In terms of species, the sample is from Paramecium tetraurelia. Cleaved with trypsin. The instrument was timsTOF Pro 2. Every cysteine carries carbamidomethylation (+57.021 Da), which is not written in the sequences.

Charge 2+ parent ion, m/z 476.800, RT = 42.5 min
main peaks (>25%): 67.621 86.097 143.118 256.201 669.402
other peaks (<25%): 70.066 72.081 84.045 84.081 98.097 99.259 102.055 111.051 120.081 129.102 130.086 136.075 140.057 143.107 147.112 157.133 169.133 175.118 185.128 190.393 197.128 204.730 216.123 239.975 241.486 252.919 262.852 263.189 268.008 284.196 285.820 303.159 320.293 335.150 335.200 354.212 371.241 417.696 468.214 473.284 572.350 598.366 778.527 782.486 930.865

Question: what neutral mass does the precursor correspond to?
Computed: 951.585 Da. Method: (m/z − 1.00728) × 2.

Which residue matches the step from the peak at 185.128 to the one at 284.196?
The interval measures 99.068 and matches valine (V), residue mass 99.068.

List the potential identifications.
#1 AIVPVIQGR, probability 95%

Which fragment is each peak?
175.118 y1, 473.284 y4, 572.350 y5, 669.402 y6, 185.128 b2, 284.196 b3, 157.133 a2, 256.201 a3, 169.133 int(VP-CO), 197.128 int(VP), 70.066 imm P, 72.081 imm V, 84.045 imm Q-NH3, 86.097 imm L/I

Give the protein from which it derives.
RNA helicase (GSPATT00029794001, A0BKU6), residues 52 to 60.

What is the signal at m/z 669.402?
For m/z 669.402, the assignment is y6: the last 6 residues (PVIQGR), charge 1+.

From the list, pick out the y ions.
y1, y4, y5 and y6.

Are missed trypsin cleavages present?
No, none.